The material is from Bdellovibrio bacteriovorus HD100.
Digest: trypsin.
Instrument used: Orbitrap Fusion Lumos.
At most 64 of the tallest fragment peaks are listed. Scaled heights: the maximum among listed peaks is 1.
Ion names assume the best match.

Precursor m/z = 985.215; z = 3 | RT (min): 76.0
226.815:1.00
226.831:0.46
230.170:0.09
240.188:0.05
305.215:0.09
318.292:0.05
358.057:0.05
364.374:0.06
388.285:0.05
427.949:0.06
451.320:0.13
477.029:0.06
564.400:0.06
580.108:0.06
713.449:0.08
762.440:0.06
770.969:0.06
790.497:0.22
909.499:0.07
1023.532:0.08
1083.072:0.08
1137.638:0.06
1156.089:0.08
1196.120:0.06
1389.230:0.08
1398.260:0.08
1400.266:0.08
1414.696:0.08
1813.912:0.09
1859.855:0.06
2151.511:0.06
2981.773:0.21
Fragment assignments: 451.320 y1, 564.400 y2, 790.497 y4, 762.440 b4, 909.499 b5, 1023.532 b6, 1414.696 b9, 305.215 cleaved tag
Assignment: [TMTpro]-SLEQFNIYDTSK[TMTpro]EPEIK[TMTpro] (90%)
PTMs: a TMTpro tag on the N-terminus, a TMTpro tag on K12 and a TMTpro tag on K17
Formula: C115[13C]21H216N24[15N]6O41
Theoretical neutral mass: 2952.6266 Da
Explained intensity: 20%
Cleavages seen: 7 of 16
From protein: Adenylate cyclase (cyaK, Q6MJX6)
Location: 376-392
Precursor neutral mass: 2952.623 Da
Order not shown by the fragments: S1-Q4, I7-D9, T10-E13, P14-E15